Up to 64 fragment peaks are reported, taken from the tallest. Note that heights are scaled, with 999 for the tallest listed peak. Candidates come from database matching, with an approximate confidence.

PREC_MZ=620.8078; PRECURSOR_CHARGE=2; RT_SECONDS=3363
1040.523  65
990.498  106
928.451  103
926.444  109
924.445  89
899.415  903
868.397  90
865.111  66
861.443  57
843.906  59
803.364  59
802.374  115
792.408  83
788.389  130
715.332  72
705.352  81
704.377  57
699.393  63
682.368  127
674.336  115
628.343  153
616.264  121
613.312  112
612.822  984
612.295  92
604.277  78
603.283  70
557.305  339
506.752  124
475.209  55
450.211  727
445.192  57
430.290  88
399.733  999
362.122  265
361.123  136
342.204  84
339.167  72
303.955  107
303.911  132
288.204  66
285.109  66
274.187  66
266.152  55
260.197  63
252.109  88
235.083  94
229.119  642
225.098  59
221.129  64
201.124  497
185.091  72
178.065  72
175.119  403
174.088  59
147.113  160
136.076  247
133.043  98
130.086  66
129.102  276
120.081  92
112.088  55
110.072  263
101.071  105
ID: DILPSVC(+57.02)GHSR
Match confidence: 0.99
Modifications: carbamidomethylation on C7; Monoisotopic mass: 1239.6030 Da; Precursor error: -1.6 ppm; Intensity explained: 37%; Organism: Mus musculus; Observed mass: 1239.601 Da; Peptide ends: one end was not made by the enzyme; Residues the ladder does not order: D1-I2, P4-S5, C7-S10
Identified fragments: 899.415 is y8, 450.211 is y8²⁺, 229.119 is b2, 201.124 is a2, 175.119 is y1, 110.072 is Imm-H, 506.752 is y9²⁺, 616.264 is y5, 133.043 is Imm-C(cam), 612.295 is precursor-NH3²⁺, 342.204 is b3, 715.332 is y6, 112.088 is Imm-R-NH3

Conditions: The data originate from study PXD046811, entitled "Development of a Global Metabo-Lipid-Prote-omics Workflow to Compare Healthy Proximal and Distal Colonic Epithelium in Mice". The analysed material came from Mus musculus. The protease here was trypsin. Spectra were recorded on Q Exactive HF-X using HCD fragmentation.